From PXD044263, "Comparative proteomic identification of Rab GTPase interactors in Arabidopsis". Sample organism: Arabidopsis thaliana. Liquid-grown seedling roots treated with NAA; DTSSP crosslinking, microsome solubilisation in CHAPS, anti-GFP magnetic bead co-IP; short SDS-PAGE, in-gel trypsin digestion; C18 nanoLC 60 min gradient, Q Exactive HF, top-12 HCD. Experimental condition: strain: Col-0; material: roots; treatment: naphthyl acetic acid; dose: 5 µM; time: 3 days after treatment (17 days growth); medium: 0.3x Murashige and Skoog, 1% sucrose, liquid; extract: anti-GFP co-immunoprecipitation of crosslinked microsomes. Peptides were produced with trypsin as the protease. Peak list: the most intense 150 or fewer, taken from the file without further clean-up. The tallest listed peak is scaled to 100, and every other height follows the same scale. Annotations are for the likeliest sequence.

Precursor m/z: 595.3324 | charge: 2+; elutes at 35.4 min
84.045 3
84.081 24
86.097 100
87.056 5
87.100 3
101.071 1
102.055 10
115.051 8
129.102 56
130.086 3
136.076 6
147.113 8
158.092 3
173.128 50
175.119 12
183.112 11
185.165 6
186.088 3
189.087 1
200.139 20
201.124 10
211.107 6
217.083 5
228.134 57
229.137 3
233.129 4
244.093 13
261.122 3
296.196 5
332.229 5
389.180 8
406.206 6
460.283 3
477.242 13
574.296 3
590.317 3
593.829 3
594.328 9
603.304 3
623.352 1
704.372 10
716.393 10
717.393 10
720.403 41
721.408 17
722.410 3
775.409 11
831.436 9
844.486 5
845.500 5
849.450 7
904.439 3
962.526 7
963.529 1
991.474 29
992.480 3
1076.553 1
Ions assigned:
147.113: y1 +K
332.229: y3 +GK
460.283: y4 +Q
623.352: y5 +Y
720.403: y6 +P
849.450: y7 +E
962.526: y8 +I
228.134: b2 +IN
129.102: y1-18
130.086: y1-17
831.436: y7-18
211.107: b2-17
200.139: a2
158.092: internal QG-28
186.088: internal QG
233.129: internal PY-28
261.122: internal PY
389.180: internal PYQ
574.296: internal PYQGK
84.045: imm E-18
84.081: imm K-17
86.097: imm L/I
87.056: imm N
101.071: imm Q
102.055: imm E
136.076: imm Y
87.100: imm L/I 13C
229.137: b2 13C
721.408: y6 13C
722.410: y6 13C2
963.529: y8 13C
Likeliest peptide: INIEPYQGKK, very high
Mods: none
Calculated monoisotopic mass: 1188.6503 Da
Share of listed intensity explained: 63%
Cleavages seen: 7 of 9
Protein match: Vacuolar protein sorting-associated protein 26A (VPS26A, Q9FJD0)
Position in protein: 52-61
Organism: Arabidopsis thaliana
Measured neutral mass: 1188.650 Da